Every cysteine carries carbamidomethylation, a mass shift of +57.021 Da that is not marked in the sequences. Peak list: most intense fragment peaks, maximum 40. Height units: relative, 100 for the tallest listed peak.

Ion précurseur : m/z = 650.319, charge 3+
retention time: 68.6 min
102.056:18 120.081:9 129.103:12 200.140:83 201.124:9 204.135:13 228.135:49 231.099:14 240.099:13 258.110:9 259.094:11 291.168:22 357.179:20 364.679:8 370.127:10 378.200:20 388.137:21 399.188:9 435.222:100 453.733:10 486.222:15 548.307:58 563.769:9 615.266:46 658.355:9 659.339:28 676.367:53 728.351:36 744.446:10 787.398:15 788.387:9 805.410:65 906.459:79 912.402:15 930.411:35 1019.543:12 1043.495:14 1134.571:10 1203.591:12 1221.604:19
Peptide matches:
#1 NLQ(+0.98)EEISDLTEQLGSSGK, 85%
#2 N(+0.98)LQEEISDLTEQLGSSGK, 15%
Localization is not certain.
Backbone bonds with an ion: 15 of 17
Organism: Homo sapiens
Neutral mass: 1947.935 Da
Order not shown by the fragments: N1-L2, G17-K18
Annotation (first sequence):
102.056  Imm-E
129.103  y1-H2O
200.140  a2
201.124  int IS
204.135  y2
228.135  b2
231.099  int TE
240.099  int EQ-H2O
258.110  int EQ
259.094  int Q(+0.98)E
291.168  y3
357.179  b3
370.127  int Q(+0.98)EE-H2O
378.200  y4
388.137  int Q(+0.98)EE
435.222  y5
453.733  y9^2+
486.222  b4
548.307  y6
615.266  b5
658.355  y7-H2O
659.339  y7-NH3
676.367  y7
728.351  b6
787.398  y8-H2O
788.387  y8-NH3
805.410  y8
906.459  y9
912.402  b8-H2O
930.411  b8
1019.543  y10
1043.495  b9
1134.571  y11
1203.591  y12-H2O
1221.604  y12

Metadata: Organism(s): Homo sapiens. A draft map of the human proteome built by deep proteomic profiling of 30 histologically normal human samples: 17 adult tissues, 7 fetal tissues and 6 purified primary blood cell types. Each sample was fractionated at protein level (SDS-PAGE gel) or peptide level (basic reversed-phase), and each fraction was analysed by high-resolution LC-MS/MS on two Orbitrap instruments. Conditions of this sample: clinical group: histologically normal; time: adult; material: heart; extract: basic reversed-phase peptide fractionation; method: basic reversed-phase fractionation, LTQ Orbitrap Velos; fraction: 17. The protease used was trypsin. Fragmentation | HCD.